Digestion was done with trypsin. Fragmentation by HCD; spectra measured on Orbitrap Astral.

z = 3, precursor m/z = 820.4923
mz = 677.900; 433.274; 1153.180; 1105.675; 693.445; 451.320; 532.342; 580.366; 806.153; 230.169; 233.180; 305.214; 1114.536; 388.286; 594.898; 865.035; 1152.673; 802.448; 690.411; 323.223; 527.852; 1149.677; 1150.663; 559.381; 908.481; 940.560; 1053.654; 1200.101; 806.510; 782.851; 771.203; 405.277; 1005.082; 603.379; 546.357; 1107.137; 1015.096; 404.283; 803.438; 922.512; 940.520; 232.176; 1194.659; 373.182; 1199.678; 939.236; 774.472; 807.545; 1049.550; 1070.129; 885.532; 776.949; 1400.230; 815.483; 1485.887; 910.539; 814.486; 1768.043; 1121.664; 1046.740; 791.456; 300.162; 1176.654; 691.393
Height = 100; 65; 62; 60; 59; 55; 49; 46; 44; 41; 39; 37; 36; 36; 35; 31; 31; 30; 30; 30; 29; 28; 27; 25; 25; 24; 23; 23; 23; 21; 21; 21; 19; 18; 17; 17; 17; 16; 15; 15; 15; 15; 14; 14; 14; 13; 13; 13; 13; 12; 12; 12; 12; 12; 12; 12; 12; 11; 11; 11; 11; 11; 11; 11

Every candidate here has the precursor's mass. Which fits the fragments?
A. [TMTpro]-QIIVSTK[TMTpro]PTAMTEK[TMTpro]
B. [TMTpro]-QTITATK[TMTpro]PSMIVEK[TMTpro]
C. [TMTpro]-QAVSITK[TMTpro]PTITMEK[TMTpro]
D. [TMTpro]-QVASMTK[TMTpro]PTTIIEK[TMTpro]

D, that is, [TMTpro]-QVASMTK[TMTpro]PTTIIEK[TMTpro].

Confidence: almost certain
Interpreted peaks: 677.90 = b7++; 433.27 = b1; 1105.68 = y7; 693.45 = y3; 451.32 = y1; 532.34 = b2; 580.37 = y2; 305.21 = whole tag; 690.41 = b4; 940.56 = b12++; 405.28 = a1; 1005.08 = b13++; 603.38 = b3; 803.44 = b5-H2O; 922.51 = b6; 885.53 = y10++; 776.95 = b9++; 814.49 = prec-H2O+++